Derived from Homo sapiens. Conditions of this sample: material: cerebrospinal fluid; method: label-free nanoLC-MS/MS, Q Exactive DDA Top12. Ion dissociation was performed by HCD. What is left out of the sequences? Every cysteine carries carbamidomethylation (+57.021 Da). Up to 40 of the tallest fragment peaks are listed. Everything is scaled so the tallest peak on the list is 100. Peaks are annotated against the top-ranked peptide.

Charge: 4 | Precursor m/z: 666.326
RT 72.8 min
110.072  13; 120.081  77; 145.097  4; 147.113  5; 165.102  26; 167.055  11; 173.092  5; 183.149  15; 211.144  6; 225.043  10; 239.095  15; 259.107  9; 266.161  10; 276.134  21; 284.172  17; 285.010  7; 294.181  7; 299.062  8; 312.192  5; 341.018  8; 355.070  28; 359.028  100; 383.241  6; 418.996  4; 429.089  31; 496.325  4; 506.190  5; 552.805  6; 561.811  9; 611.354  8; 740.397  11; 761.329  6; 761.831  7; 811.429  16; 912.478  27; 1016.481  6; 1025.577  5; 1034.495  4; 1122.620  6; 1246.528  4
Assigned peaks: 147.113 y1, 284.172 y2, 383.241 y3, 496.325 y4, 611.354 y5, 740.397 y6, 811.429 y7, 912.478 y8, 1025.577 y9, 1122.620 y10, 561.811 y10^2, 276.134 b2, 506.190 b4, 266.161 y2-18, 552.805 y10-18^2, 259.107 b2-17, 761.329 b14-18^2, 761.831 b14-17^2, 145.097 internal TA-28, 173.092 internal TA, 183.149 internal PL-28, 211.144 internal PL, 294.181 internal TPL-18, 312.192 internal TPL, 110.072 immonium H, 120.081 immonium F
ID: FQDDPDGLHQLDGTPLTAEDIVHK with an M+1 precursor (0.90)
Chemical formula: C116H177N31O41; Calculated mass: 2660.2718 Da; Share of listed intensity explained: 54%; Source protein: Secretogranin-3 (SCG3, Q8WXD2); Location: 131-154; Order not fixed by the main ion series: F1-Q2, P5-T14